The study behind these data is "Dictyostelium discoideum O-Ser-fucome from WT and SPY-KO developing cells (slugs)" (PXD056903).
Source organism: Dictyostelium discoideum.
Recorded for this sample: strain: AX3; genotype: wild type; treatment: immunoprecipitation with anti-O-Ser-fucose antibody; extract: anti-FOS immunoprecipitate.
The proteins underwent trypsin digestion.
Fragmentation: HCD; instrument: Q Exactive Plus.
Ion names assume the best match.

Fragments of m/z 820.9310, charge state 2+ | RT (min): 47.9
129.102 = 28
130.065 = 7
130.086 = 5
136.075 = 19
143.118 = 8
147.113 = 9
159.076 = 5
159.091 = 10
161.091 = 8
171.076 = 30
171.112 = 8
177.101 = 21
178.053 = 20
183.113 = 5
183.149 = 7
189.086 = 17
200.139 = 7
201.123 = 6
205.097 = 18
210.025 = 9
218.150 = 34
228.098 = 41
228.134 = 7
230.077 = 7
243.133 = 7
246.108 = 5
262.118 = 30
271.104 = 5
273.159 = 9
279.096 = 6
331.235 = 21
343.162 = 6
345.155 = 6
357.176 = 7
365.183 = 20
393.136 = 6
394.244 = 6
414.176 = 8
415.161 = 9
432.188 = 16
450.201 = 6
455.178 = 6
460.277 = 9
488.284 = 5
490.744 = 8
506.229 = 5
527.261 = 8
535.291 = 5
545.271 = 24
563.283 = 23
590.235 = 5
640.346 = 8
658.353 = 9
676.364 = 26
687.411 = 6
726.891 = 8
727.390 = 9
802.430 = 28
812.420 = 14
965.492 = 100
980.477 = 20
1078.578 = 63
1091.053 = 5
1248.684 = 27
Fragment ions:
mz,ion
147.11,y(1) +K
218.15,y(2) +A
331.24,y(3) +I
460.28,y(4) +E
687.41,y(6) +NL
802.43,y(7) +D
965.49,y(8) +Y
1078.58,y(9) +I
1248.68,y(11) +GL
726.89,y(13) 2+ +GF
189.09,b(2) +ST
246.11,b(3) +G
450.20,b(5) +FG
563.28,b(6) +L
676.36,b(7) +I
129.10,y(1)-H2O
130.09,y(1)-NH3
200.14,y(2)-H2O
201.12,y(2)-NH3
171.08,b(2)-H2O
228.10,b(3)-H2O
432.19,b(5)-H2O
545.27,b(6)-H2O
658.35,b(7)-H2O
161.09,a(2)
535.29,a(6)
812.42,parent-NH3 2+
143.12,int. GL-CO
159.08,int. TG
171.11,int. GL
177.10,int. GF-CO
205.10,int. GF
228.13,int. NL
230.08,int. DN
243.13,int. LE
262.12,int. GFG
279.10,int. YD
343.16,int. DNL
357.18,int. NLE
136.08,imm. Y
727.39,y(13) 2+ isotope
Sequences that fit:
1) STGFGLIYDNLEIAK | 99%
Modifications: none
Mass error: +1.0 ppm
Matched intensity: 79%
Bond coverage: 12 of 14
Species: Dictyostelium discoideum
Precursor neutral mass: 1639.847 Da